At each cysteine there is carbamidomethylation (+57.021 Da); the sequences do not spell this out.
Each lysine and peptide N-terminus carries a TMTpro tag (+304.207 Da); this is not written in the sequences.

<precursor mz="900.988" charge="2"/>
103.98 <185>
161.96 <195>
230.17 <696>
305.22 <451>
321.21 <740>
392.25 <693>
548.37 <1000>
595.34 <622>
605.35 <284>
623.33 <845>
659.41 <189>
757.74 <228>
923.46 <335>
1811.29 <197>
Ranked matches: {"SVNCGTMAQPK": "probable"}
Formula: C63[13C]14H131N17[15N]4O23S2 | Cleavages seen: 4 of 10 | Order taken from the database: V2-N3, C4-T6, M7-Q9, P10-K11
Labelled peaks: y_2 548.37, b_1 392.25, b_3 605.35, b_6 923.46, y_3-NH3 659.41, tag ion 305.22

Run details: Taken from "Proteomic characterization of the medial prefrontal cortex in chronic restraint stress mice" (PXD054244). Sampled organism(s): Mus musculus. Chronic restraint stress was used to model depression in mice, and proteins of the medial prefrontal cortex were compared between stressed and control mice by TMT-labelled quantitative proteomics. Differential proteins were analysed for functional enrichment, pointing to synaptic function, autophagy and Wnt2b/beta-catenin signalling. Conditions of this sample: material: medial prefrontal cortex. Peptides were generated by digestion with trypsin. The mass spectrometer used for acquisition was Orbitrap Fusion Lumos.